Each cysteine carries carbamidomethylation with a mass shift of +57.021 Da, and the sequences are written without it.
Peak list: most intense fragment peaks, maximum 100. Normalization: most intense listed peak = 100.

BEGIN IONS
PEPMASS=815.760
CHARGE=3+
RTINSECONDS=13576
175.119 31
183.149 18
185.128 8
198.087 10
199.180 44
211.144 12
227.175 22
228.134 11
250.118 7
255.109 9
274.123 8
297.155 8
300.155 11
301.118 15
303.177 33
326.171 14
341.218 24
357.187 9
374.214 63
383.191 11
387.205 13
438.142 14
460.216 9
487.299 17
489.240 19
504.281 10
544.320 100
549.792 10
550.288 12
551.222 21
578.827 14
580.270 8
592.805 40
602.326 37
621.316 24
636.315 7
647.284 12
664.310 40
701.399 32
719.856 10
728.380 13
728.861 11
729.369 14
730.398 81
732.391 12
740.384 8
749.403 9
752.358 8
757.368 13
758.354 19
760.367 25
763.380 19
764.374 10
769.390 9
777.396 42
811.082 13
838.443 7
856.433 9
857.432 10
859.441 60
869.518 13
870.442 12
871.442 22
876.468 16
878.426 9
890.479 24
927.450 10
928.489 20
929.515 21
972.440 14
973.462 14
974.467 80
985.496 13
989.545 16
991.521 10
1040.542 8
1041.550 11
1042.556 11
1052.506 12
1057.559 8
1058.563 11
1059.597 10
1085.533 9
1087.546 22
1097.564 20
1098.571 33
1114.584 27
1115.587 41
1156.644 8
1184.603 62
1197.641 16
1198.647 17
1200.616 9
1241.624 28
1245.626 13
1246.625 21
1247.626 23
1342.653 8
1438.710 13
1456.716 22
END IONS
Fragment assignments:
ion	m/z
y1 +R	175.119
y3 +GA	303.177
y4 +A	374.214
y5 +I	487.299
y6 +G	544.320
y7 +W	730.398
y8 +E	859.441
y9 +D	974.467
y10 +L	1087.546
y11 +P	1184.603
y11^2	592.805
y12 +G	1241.624
y12^2	621.316
y15 +GGT	1456.716
y15^2	728.861
b2 +LI	227.175
b3 +N	341.218
b4 +Y	504.281
b5 +C	664.310
b6 +L	777.396
b7 +I	890.479
b8 +V	989.545
y4-17	357.187
y15-18	1438.710
y15-18^2	719.856
y16-18^2	769.390
b5-17	647.284
b6-17	760.367
a2	199.180
a5	636.315
a6	749.403
PL-28 internal	183.149
IA internal	185.128
PL internal	211.144
IN internal	228.134
CL internal	274.123
PLD internal	326.171
GPLD internal	383.191
CLI internal	387.205
NYC internal	438.142
y15^2+i	729.369
Proposed peptide: LINYCLIVGGTGPLDEWGIAGAR 99%
Mods: only the fixed ones | Formula: C110H173N29O32S | Monoisotopic mass: 2444.2522 Da | Order taken from the database: G9-T11, G21-A22
Likely also present: SQSHFGLIGLGVMGENLVLNAER/3 at m/z 814.43, with y4 489.240, y5 602.326, b8 870.442, y9 1057.559, b11 1097.564, y10 1114.584, y11 1245.626

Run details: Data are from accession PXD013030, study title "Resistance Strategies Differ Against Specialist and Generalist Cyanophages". The sample: organism: Synechococcus; treatment: uninfected. Cleaved with trypsin. Mass spectrometer Q Exactive, fragmentation HCD.